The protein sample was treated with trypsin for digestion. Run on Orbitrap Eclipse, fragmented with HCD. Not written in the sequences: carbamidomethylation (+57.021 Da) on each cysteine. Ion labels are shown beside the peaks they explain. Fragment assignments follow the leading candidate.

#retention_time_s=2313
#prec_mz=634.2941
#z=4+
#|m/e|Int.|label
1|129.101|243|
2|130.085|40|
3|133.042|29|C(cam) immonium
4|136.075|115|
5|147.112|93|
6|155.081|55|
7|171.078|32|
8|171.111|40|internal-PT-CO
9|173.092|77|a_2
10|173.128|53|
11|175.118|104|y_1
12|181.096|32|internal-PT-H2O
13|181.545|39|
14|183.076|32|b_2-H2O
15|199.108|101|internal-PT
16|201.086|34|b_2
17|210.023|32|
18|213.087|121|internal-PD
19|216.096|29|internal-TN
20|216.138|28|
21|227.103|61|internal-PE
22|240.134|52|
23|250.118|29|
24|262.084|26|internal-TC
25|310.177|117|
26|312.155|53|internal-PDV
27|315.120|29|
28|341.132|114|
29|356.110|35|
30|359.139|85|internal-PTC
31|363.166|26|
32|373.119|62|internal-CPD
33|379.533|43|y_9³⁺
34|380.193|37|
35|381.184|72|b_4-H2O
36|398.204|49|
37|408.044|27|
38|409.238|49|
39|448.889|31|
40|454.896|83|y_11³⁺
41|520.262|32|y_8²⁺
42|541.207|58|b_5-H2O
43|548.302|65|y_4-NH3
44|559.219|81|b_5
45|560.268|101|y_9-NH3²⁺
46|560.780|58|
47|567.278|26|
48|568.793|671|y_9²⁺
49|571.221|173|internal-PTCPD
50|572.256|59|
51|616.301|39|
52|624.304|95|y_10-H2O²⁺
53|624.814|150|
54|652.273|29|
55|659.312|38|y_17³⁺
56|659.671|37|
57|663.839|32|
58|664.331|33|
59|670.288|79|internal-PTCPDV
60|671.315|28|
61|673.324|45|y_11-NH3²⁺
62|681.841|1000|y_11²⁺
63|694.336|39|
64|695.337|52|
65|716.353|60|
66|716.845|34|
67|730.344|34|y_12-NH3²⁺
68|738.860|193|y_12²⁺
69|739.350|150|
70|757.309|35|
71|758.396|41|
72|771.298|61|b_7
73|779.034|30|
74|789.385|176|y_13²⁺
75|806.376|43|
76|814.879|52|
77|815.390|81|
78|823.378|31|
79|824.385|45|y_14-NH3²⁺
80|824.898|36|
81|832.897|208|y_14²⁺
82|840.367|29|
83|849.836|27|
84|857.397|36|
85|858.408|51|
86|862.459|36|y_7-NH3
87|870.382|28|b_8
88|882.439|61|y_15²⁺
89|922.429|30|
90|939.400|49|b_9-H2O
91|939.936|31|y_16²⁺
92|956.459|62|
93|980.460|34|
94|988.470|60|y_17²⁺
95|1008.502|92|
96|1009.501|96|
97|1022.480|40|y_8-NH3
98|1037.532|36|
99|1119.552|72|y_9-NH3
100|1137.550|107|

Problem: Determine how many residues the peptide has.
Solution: The peptide is 22 residues long.

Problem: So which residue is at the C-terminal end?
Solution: Arginine, R.

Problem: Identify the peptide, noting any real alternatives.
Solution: EAPTCPDVSTNPEPCSLNPHRR
How sure: near certain